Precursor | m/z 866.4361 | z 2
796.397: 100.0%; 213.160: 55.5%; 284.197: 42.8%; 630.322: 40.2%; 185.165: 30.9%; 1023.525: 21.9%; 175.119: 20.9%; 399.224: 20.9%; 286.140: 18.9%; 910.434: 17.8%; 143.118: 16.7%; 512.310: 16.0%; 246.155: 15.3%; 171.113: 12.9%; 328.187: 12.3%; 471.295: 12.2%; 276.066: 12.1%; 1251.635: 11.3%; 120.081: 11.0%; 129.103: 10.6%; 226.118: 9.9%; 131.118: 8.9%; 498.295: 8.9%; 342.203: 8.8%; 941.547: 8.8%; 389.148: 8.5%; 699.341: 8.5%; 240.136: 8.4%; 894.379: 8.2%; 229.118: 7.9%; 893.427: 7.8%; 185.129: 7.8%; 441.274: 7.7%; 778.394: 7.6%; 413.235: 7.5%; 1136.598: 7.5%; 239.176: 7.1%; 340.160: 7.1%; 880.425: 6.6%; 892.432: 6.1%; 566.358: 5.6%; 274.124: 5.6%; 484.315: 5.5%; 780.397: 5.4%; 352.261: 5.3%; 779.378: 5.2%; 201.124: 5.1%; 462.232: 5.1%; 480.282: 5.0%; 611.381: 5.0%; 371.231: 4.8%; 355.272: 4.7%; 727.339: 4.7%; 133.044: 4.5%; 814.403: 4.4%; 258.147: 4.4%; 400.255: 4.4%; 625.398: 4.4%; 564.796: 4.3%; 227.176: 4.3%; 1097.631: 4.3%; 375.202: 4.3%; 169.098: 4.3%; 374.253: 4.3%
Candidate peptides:
1. VLAVDLLNPS[Phospho]PASEAR, confident
Modifications: phosphorylation on S10 | Molecular formula: C72H123N20O27P | Calculated mass: 1730.8604 Da | Cleavages seen: 10 of 15 | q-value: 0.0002 | From protein: Small ribosomal subunit protein eS27 (crp-6, Q7RVN2) | Position in protein: 2-17 | Organism: Neurospora crassa | Residues whose order the peaks leave open: V1-L2, V4-D5, L7-N8, P9-S10, P11-A12
Assigned peaks:
175.119  y1
246.155  y2
375.202  y3
462.232  y4
630.322  y6
894.379  y8
213.160  b2
284.197  b3
498.295  b5
611.381  b6
699.341  y7-H3PO4
796.397  y8-H3PO4
910.434  y9-H3PO4
1023.525  y10-H3PO4
1136.598  y11-H3PO4
1251.635  y12-H3PO4
480.282  b5-H2O
185.165  a2
143.118  internal AV-CO
169.098  internal PA
171.113  internal AV
185.129  internal LA
201.124  internal DL-CO
227.176  internal LL
229.118  internal DL
286.140  internal AVD
328.187  internal VDL
342.203  internal DLL
399.224  internal LAVD
441.274  internal VDLL

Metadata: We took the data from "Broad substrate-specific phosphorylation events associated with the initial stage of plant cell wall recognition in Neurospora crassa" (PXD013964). Source organism: Neurospora crassa. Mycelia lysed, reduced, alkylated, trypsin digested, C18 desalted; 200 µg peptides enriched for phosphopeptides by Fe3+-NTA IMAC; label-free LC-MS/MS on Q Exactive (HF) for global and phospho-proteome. Sample conditions: strain: FGSC 2489; genotype: wild type; medium: Vogel's salts, pre-grown on 2% sucrose; treatment: D-galacturonic acid + L-rhamnose; dose: 1 mM each; time: 2 minute; extract: IMAC phosphopeptide enrichment. The proteins underwent trypsin digestion.